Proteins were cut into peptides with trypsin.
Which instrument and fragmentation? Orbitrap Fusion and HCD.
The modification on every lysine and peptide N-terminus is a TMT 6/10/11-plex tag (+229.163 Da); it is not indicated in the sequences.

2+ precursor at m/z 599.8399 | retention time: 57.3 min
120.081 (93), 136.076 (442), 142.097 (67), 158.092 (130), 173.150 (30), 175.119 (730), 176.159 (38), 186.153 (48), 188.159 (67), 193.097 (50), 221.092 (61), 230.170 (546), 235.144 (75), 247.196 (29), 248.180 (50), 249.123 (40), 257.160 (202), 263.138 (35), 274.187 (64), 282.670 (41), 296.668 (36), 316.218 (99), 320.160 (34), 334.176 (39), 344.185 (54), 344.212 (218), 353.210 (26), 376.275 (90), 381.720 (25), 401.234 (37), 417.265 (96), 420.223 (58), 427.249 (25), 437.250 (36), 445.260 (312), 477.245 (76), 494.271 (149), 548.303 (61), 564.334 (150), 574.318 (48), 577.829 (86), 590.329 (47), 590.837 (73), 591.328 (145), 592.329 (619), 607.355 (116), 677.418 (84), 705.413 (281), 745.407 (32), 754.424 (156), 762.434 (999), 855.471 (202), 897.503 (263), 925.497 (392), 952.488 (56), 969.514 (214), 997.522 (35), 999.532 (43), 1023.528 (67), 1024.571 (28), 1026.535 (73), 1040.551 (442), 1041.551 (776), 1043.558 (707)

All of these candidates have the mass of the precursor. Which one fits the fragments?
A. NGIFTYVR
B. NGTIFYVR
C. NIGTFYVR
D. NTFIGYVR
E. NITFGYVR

D, i.e. NTFIGYVR. Tally of matched b and y ions: 9 for A, 9 for B, 8 for C, 14 for D and 10 for E.

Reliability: 99%
Peaks accounted for: 175.12 is y1 | 274.19 is y2 | 437.25 is y3 | 494.27 is y4 | 607.36 is y5 | 754.42 is y6 | 855.47 is y7 | 344.21 is b1 | 445.26 is b2 | 592.33 is b3 | 705.41 is b4 | 762.43 is b5 | 925.50 is b6 | 1024.57 is b7 | 158.09 is y1-NH3 | 257.16 is y2-NH3 | 420.22 is y3-NH3 | 477.25 is y4-NH3 | 590.33 is y5-NH3 | 427.25 is b2-H2O | 574.32 is b3-H2O | 745.41 is b5-NH3 | 316.22 is a1 | 417.27 is a2 | 564.33 is a3 | 677.42 is a4 | 897.50 is a6 | 590.84 is prec-H2O 2+ | 591.33 is prec-NH3 2+ | 193.10 is int(GY-CO) | 221.09 is int(GY) | 235.14 is int(YV-CO) | 249.12 is int(TF) | 263.14 is int(YV) | 320.16 is int(GYV) | 334.18 is int(IGY) | 120.08 is Imm-F | 136.08 is Imm-Y | 230.17 is cleaved tag